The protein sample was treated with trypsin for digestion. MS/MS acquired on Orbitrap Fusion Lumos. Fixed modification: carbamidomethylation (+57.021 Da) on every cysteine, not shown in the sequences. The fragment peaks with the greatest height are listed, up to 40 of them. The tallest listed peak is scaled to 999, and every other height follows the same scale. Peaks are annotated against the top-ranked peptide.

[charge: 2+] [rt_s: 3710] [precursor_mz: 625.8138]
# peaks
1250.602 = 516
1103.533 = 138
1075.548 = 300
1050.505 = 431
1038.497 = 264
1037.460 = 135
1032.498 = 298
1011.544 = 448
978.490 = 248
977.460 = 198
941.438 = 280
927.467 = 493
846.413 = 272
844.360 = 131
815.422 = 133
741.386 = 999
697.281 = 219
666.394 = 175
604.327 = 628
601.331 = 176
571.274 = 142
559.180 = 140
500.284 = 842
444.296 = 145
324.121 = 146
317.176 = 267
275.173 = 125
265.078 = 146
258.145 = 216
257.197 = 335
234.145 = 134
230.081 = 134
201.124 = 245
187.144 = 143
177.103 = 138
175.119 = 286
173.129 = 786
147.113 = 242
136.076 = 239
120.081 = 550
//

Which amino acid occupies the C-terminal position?
That is lysine (K).

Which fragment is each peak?
120.08 → imm F
147.11 → y1
173.13 → a2
201.12 → b2
258.15 → b3
275.17 → y2
500.28 → y4
601.33 → y5
846.41 → y7
1032.50 → y9-18
1050.51 → y9

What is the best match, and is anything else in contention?
- SIGFNMTPQQK (near certain, 99%)

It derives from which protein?
Uncharacterized protein (g.16869, A0A1B6H2M2, Cuerna arida), residues 86 to 96; number of other genes with the same peptide: 1.

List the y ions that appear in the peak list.
y1, y2, y4, y5, y7 and y9.

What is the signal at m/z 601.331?
The ion observed at m/z 601.331 is y5. It represents the last 5 residues (TPQQK), charge 1+.

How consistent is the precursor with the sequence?
Error in ppm: +0.4 (calculated m/z 625.8135).